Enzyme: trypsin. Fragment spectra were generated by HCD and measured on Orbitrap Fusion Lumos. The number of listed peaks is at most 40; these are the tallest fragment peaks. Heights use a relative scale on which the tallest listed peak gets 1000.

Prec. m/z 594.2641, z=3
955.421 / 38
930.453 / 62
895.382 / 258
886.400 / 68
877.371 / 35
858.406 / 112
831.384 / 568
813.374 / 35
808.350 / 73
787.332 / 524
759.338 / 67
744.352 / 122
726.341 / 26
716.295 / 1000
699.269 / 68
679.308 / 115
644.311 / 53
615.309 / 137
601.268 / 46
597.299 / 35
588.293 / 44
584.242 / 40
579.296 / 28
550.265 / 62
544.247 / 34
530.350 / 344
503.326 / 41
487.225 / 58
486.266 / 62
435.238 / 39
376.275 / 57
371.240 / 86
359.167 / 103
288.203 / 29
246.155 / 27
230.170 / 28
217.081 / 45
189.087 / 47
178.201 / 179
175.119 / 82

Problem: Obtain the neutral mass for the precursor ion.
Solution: 1779.770 Da; that is (m/z − 1.00728) times 3.

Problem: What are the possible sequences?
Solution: RSDQGGDAVSEEDM[+15.9949]LR [99%]

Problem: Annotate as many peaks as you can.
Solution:
175.119 → y1
288.203 → y2
435.238 → y3
550.265 → y4
679.308 → y5
808.350 → y6
895.382 → y7
359.167 → b3
487.225 → b4
544.247 → b5
601.268 → b6
716.295 → b7
787.332 → b8
886.400 → b9
371.240 → y3-CH4SO
486.266 → y4-CH4SO
615.309 → y5-CH4SO
744.352 → y6-CH4SO
831.384 → y7-CH4SO
877.371 → y7-H2O
930.453 → y8-CH4SO
584.242 → b6-NH3
699.269 → b7-NH3
955.421 → b10-H2O
759.338 → a8
858.406 → a9
189.087 → int SE-CO
217.081 → int SE